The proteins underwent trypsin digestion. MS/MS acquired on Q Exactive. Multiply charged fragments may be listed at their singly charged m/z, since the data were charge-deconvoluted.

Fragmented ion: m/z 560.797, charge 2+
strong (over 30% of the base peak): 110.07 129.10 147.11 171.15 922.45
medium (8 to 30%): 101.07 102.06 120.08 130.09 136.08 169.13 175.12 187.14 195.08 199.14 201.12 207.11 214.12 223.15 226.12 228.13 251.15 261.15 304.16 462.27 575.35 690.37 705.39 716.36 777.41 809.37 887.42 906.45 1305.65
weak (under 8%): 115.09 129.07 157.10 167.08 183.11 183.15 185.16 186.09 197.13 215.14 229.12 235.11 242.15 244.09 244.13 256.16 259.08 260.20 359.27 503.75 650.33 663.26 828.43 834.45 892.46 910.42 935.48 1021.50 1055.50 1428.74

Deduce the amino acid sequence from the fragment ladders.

The neutral mass is 1119.579 Da for the 2+ precursor at m/z 560.797.

Series: y; read from: C-terminus; start: water plus a proton (19.018):
y1 147.11: +128.09 = K
y2 260.20: +113.09 = L/I
y3 359.27: +99.07 = V
y? 705.39: +346.12 = a mass that would fit C(+57.02) + W
y? 922.45: +217.06 = a mass that would fit C(+57.02) + G
y? 1021.50: +99.05 = V
How far from the last y ion to MH+? 99.09 = V

From the N-terminus, the b series, with one proton (1.007) as its origin:
b2 199.14: +198.13 = maybe V + V
b3 256.16: +57.02 = G
b? 663.26: +407.10 = an open gap

Given the precursor mass, the b ion at 256.16 and the y ion at 705.39 break bonds that are 160.04 apart: C(+57.02)
Given the precursor mass, the b ion at 663.26 and the y ion at 705.39 break bonds that are 247.06 apart: a mass that would fit C(+57.02) + S
Given the precursor mass, the b ion at 663.26 and the y ion at 359.27 break bonds that are 99.06 apart: V

What the steps support is VVGC(cam)[247.06]VVLK; they leave the rest open. L is written for L/I.

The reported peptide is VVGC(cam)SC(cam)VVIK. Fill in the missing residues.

The gap of 247.06 is SC(cam), calculated 247.063.
Peptide mass: 1119.578 Da (calculated).

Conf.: high
Peak labels:
| m/z | ion |
|---|---|
| 129.10 | y1-H2O |
| 130.09 | y1-NH3 |
| 147.11 | y1 |
| 171.15 | a2 |
| 199.14 | b2 |
| 256.16 | b3 |
| 260.20 | y2 |
| 359.27 | y3 |
| 663.26 | b6 |
| 705.39 | y6 |
| 922.45 | y8 |
| 1021.50 | y9 |